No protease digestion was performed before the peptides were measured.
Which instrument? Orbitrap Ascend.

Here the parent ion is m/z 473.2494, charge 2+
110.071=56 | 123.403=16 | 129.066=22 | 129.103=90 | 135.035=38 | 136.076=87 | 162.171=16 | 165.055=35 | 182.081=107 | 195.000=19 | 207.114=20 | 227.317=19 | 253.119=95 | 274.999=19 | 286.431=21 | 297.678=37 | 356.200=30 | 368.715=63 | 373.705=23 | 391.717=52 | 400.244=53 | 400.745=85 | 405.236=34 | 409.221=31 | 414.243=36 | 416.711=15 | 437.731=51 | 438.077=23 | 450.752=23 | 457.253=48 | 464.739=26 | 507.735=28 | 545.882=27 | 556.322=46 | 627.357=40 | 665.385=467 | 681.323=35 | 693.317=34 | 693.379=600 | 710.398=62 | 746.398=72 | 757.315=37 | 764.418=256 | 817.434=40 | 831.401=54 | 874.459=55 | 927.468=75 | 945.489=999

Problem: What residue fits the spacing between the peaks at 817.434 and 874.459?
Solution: The gap amounts to 57.025; the matching residue is glycine (G) at residue mass 57.021.

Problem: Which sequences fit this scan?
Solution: AGATRVHAY
Confidence: high, 99%

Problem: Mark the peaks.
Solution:
110.07,Imm-H
129.07,b2
136.08,Imm-Y
182.08,y1
253.12,y2
373.71,y6++
409.22,y7++
437.73,y8++
457.25,b5
464.74,parent-NH3++
556.32,b6
665.39,a7
693.38,b7
746.40,y6
764.42,b8
817.43,y7
874.46,y8
945.49,parent

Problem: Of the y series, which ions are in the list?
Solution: y1, y2, y6, y7 and y8.

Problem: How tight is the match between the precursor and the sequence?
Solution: The calculated m/z comes out at 473.2487, for an error of +1.5 ppm.

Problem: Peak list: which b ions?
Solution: b2, b5, b6, b7 and b8.